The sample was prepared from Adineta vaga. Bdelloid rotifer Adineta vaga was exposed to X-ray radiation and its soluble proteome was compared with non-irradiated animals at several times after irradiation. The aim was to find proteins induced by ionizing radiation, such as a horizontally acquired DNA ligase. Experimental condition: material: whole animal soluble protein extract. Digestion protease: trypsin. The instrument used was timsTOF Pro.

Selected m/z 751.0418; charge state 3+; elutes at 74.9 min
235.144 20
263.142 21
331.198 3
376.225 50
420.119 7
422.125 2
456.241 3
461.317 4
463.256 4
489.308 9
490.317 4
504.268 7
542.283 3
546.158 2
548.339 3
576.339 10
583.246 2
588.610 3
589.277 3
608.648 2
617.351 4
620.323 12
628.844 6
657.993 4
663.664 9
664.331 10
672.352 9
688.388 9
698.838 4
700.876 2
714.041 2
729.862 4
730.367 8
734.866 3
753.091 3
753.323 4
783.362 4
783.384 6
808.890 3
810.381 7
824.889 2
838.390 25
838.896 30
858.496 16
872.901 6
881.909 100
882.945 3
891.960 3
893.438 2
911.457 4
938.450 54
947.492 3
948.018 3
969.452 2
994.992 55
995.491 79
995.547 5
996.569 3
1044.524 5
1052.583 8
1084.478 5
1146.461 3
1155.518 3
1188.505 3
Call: YVLISGC[Carbamidomethyl]DSGFGHGLAIELDK
Est. probability: 99%
Modified residues: carbamidomethylation on C7
Formula: C100H155N25O32S
Precursor mass error: +2.0 ppm
Measured neutral mass: 2250.104 Da
Order not fixed by the main ion series: G6-C7, G10-F11, G14-L15, E18-L19, D20-K21
Annotated peaks: 235.144 [a2], 263.142 [b2], 376.225 [b3], 420.119 [int SGC[Carbamidomethyl]D], 489.308 [b4], 504.268 [y4], 576.339 [b5], 617.351 [y5], 620.323 [y12-NH3(2+)], 628.844 [y12(2+)], 663.664 [y19(3+)], 672.352 [y13(2+)], 688.388 [y6], 729.862 [y14(2+)], 808.890 [b16-H2O(2+)], 838.390 [y16(2+)], 838.896 [y16(2+) iso1], 858.496 [y8], 872.901 [y17-H2O(2+)], 881.909 [y17(2+)], 938.450 [y18(2+)], 994.992 [y19(2+)], 995.491 [b19(2+)], 995.547 [y9], 1044.524 [y20(2+)], 1052.583 [y10]